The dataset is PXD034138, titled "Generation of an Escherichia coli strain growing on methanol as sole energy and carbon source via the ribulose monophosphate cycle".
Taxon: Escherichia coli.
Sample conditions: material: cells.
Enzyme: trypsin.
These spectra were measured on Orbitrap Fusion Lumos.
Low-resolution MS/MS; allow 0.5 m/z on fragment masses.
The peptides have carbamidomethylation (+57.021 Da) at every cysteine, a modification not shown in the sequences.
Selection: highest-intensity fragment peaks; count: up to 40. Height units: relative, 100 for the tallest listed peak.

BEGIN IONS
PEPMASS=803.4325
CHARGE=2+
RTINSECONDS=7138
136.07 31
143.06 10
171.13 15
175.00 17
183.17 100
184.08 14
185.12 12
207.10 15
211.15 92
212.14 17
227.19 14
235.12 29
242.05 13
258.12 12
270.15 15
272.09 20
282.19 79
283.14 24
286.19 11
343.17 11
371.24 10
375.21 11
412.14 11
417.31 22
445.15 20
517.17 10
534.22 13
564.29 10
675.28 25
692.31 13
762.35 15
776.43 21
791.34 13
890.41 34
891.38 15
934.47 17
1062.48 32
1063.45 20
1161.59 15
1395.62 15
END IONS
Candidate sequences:
* PLAYVGDVVGTGSSRK [confident, 99%]
Mods: none
Monoisotopic mass: 1604.8522 Da
Error: -1.1 ppm
Source protein: Aconitate hydratase B (acnB, P36683)
Position in protein: 232-247
Peptide ends: one end was not made by the enzyme
Residues whose order the peaks leave open: P1-L2, G6-D7, G10-T11, G12-K16
Assignments: 136.07 [imm. Y], 183.17 [a2], 211.15 [b2], 282.19 [b3], 286.19 [y2-NH3], 445.15 [b4], 517.17 [y5-NH3], 534.22 [y5], 675.28 [y7-NH3], 692.31 [y7], 791.34 [y8], 890.41 [y9], 891.38 [y9 iso1], 1062.48 [y11], 1063.45 [y11 iso1], 1161.59 [y12], 1395.62 [y14]